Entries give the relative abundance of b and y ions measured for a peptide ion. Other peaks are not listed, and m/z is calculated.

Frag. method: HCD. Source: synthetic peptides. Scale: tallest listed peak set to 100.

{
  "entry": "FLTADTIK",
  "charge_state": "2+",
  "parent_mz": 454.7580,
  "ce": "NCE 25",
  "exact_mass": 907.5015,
  "data": [[147.1128,2,"y(1)"],[260.1969,1,"y(2)"],[261.1598,27,"b(2)"],[324.6818,1,"y(6)++"],[361.2445,3,"y(3)"],[362.2074,2,"b(3)"],[381.2238,2,"y(7)++"],[476.2715,3,"y(4)"],[547.3086,9,"y(5)"],[648.3563,100,"y(6)"],[761.4404,11,"y(7)"]]
}

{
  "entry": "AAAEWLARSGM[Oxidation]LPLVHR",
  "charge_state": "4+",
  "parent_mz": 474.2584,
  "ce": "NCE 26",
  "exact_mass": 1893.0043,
  "data": [[143.0815,69,"b(2)"],[175.1190,8,"y(1)"],[214.1186,11,"b(3)"],[311.1952,53,"y(5)++"],[312.1779,8,"y(2)"],[343.1612,4,"b(4)"],[367.7372,5,"y(6)++"],[394.5573,1,"y(10)+++"],[411.2463,23,"y(3)"],[418.2363,7,"y(11)+++"],[455.9310,10,"y(12)+++"],[469.7657,1,"y(8)++"],[507.2618,1,"b(10)++"],[513.2817,4,"y(9)++"],[517.9574,69,"y(13)+++"],[524.3303,18,"y(4)"],[529.2405,3,"b(5)"],[560.9716,15,"y(14)+++"],[580.7795,7,"b(11)++"],[584.6506,46,"y(15)+++"],[591.3322,8,"y(10)++"],[608.3297,15,"y(16)+++"],[621.3831,95,"y(5)"],[626.8508,72,"y(11)++"],[683.3928,83,"y(12)++"],[734.4672,7,"y(6)"],[776.4325,100,"y(13)++"],[840.9538,12,"y(14)++"],[876.4724,1,"y(15)++"]]
}

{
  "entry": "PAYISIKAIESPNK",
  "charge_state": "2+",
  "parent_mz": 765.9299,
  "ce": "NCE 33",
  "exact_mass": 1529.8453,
  "data": [[147.1128,21,"y(1)"],[169.0972,67,"b(2)"],[261.1557,8,"y(2)"],[332.1605,100,"b(3)"],[358.2085,32,"y(3)"],[445.2445,46,"b(4)"],[532.2766,16,"b(5)"],[543.8134,5,"b(10)++"],[574.2831,14,"y(5)"],[600.3533,6,"y(11)++"],[645.3607,5,"b(6)"],[681.8850,19,"y(12)++"],[687.3672,14,"y(6)"],[717.4036,11,"y(13)++"],[758.4043,30,"y(7)"],[773.4556,5,"b(7)"],[844.4927,11,"b(8)"],[886.4993,38,"y(8)"],[957.5768,7,"b(9)"],[999.5833,19,"y(9)"],[1086.6194,70,"b(10)"],[1173.6514,8,"b(11)"],[1199.6995,22,"y(11)"],[1362.7627,8,"y(12)"]]
}

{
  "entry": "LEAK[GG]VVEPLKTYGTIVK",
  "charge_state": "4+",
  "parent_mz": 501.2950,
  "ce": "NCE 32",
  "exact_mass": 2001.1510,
  "data": [[147.1128,30,"y(1)"],[243.1339,44,"b(2)"],[246.1812,17,"y(2)"],[278.6581,3,"b(4)++"],[328.1923,6,"b(5)++"],[359.2653,5,"y(3)"],[373.8972,12,"y(10)+++"],[377.7265,2,"b(6)++"],[455.2738,15,"y(8)++"],[460.3130,3,"y(4)"],[511.8159,7,"y(9)++"],[517.3344,14,"y(5)"],[556.3090,12,"b(4)"],[560.3422,100,"y(10)++"],[563.6697,4,"y(14)+++"],[586.3329,5,"b(15)+++"],[587.3488,6,"y(15)+++"],[624.8635,16,"y(11)++"],[655.3774,25,"b(5)"],[674.3978,18,"y(12)++"],[680.3978,21,"y(6)"],[723.9319,19,"y(13)++"],[743.4192,4,"b(12)++"],[754.4457,9,"b(6)"],[781.4454,51,"y(7)"],[909.5404,38,"y(8)"],[1022.6245,12,"y(9)"],[1119.6772,12,"y(10)"]]
}

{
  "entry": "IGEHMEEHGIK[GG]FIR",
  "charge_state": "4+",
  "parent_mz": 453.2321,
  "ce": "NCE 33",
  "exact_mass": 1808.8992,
  "data": [[171.1128,7,"b(2)"],[175.1190,32,"y(1)"],[288.2030,15,"y(2)"],[300.1554,1,"b(3)"],[339.2083,5,"y(4)++"],[395.7503,8,"y(5)++"],[424.2610,7,"y(6)++"],[435.2714,42,"y(3)"],[437.2143,5,"b(4)"],[482.2031,5,"b(8)++"],[492.7905,30,"y(7)++"],[504.2576,84,"y(11)+++"],[510.7138,14,"b(9)++"],[547.2719,74,"y(12)+++"],[557.3118,9,"y(8)++"],[566.2790,100,"y(13)+++"],[568.2548,1,"b(5)"],[621.8331,14,"y(9)++"],[677.4093,52,"y(4)"],[687.3533,52,"y(10)++"],[697.2974,4,"b(6)"],[755.8828,22,"y(11)++"],[790.4934,26,"y(5)"],[820.4041,3,"y(12)++"],[826.3400,4,"b(7)"],[847.5148,52,"y(6)"],[984.5737,5,"y(7)"],[1020.4203,3,"b(9)"],[1113.6163,2,"y(8)"],[1242.6589,3,"y(9)"]]
}

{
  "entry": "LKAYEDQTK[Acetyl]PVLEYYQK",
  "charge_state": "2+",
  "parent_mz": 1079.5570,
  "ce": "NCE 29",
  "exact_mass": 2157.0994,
  "data": [[147.1128,3,"y(1)"],[242.1863,23,"b(2)"],[275.1714,17,"y(2)"],[313.2234,9,"b(3)"],[438.2347,24,"y(3)"],[601.2980,37,"y(4)"],[605.3293,6,"b(5)"],[720.3563,13,"b(6)"],[730.3406,22,"y(5)"],[843.4247,26,"y(6)"],[848.4149,14,"b(7)"],[1023.0150,16,"y(16)++"],[1039.5459,100,"y(8)"],[1119.5681,38,"b(9)"],[1209.6514,17,"y(9)"],[1310.6991,14,"y(10)"],[1315.6892,8,"b(11)"],[1438.7577,7,"y(11)"],[1553.7845,15,"y(12)"],[1557.8159,6,"b(13)"]]
}

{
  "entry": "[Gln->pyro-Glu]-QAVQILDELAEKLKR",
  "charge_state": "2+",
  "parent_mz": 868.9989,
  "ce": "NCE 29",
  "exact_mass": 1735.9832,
  "data": [[175.1190,24,"y(1)"],[282.1448,26,"b(3)"],[303.2139,11,"y(2)"],[410.2034,100,"b(4)"],[416.2980,15,"y(3)"],[493.8033,6,"y(8)++"],[523.2875,73,"b(5)"],[544.3929,18,"y(4)"],[551.3168,6,"y(9)++"],[607.8588,18,"y(10)++"],[636.3715,19,"b(6)"],[664.4008,21,"y(11)++"],[673.4355,14,"y(5)"],[728.4301,23,"y(12)++"],[744.4727,26,"y(6)"],[751.3985,6,"b(7)"],[777.9643,9,"y(13)++"],[813.4828,1,"y(14)++"],[857.5567,23,"y(7)"],[880.4411,8,"b(8)"],[986.5993,36,"y(8)"],[993.5251,3,"b(9)"],[1064.5623,2,"b(10)"],[1101.6262,71,"y(9)"],[1214.7103,79,"y(10)"],[1327.7944,22,"y(11)"],[1434.7838,4,"b(13)"],[1455.8529,3,"y(12)"],[1562.8788,6,"b(14)"]]
}

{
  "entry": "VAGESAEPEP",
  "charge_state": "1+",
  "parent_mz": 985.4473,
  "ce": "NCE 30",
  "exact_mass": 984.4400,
  "data": [[245.1132,100,"y(2)"],[342.1660,34,"y(3)"],[357.1768,3,"b(4)"],[444.2089,3,"b(5)"],[471.2086,33,"y(4)"],[515.2460,11,"b(6)"],[542.2457,7,"y(5)"],[741.3414,7,"b(8)"]]
}

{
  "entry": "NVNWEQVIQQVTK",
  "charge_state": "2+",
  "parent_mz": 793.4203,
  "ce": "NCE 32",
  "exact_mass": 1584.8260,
  "data": [[147.1128,15,"y(1)"],[214.1186,100,"b(2)"],[248.1605,37,"y(2)"],[328.1616,56,"b(3)"],[347.2289,21,"y(3)"],[475.2875,33,"y(4)"],[514.2408,18,"b(4)"],[603.3461,48,"y(5)"],[643.2834,8,"b(5)"],[716.4301,82,"y(6)"],[771.3420,5,"b(6)"],[815.4985,53,"y(7)"],[870.4105,8,"b(7)"],[943.5571,63,"y(8)"],[983.4945,3,"b(8)"],[1072.5997,92,"y(9)"],[1258.6790,48,"y(10)"],[1338.6801,4,"b(11)"],[1372.7219,54,"y(11)"]]
}

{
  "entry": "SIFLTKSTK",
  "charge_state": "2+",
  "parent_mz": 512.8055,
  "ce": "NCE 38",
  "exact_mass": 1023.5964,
  "data": [[147.1128,16,"y(1)"],[201.1234,58,"b(2)"],[248.1605,9,"y(2)"],[335.1925,51,"y(3)"],[339.2133,6,"y(6)++"],[348.1918,11,"b(3)"],[412.7475,17,"y(7)++"],[463.2875,26,"y(4)"],[564.3351,77,"y(5)"],[677.4192,56,"y(6)"],[824.4876,100,"y(7)"]]
}

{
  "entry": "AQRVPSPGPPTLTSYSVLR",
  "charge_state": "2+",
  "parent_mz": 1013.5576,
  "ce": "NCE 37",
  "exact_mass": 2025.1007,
  "data": [[175.1190,76,"y(1)"],[200.1030,37,"b(2)"],[288.2030,7,"y(2)"],[356.2041,100,"b(3)"],[387.2714,7,"y(3)"],[455.2725,38,"b(4)"],[474.3035,6,"y(4)"],[544.7960,7,"b(11)++"],[601.3380,6,"b(12)++"],[617.3455,35,"y(11)++"],[637.3668,6,"y(5)"],[639.3573,25,"b(6)"],[651.8619,6,"b(13)++"],[694.3826,16,"y(13)++"],[695.3779,8,"b(14)++"],[724.3988,9,"y(6)"],[737.8986,4,"y(14)++"],[793.4315,27,"b(8)"],[825.4465,11,"y(7)"],[890.4843,5,"b(9)"],[914.0098,5,"y(17)++"],[938.5306,9,"y(8)"],[987.5370,5,"b(10)"],[1039.5782,4,"y(9)"],[1088.5847,6,"b(11)"],[1136.6310,15,"y(10)"],[1233.6837,15,"y(11)"],[1290.7052,11,"y(12)"],[1302.7164,5,"b(13)"],[1387.7579,43,"y(13)"],[1389.7485,9,"b(14)"],[1474.7900,10,"y(14)"],[1571.8428,69,"y(15)"],[1639.8439,4,"b(16)"],[1670.9113,11,"y(16)"],[1738.9122,4,"b(17)"],[1851.9963,8,"b(18)"]]
}

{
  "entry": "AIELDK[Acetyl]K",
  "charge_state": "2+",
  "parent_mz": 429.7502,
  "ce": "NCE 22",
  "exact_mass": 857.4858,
  "data": [[147.1128,1,"y(1)"],[185.1284,34,"b(2)"],[314.1711,7,"b(3)"],[317.2183,8,"y(2)"],[337.6896,2,"y(5)++"],[394.2316,7,"y(6)++"],[432.2453,8,"y(3)"],[545.3293,21,"y(4)"],[674.3719,100,"y(5)"],[787.4560,1,"y(6)"]]
}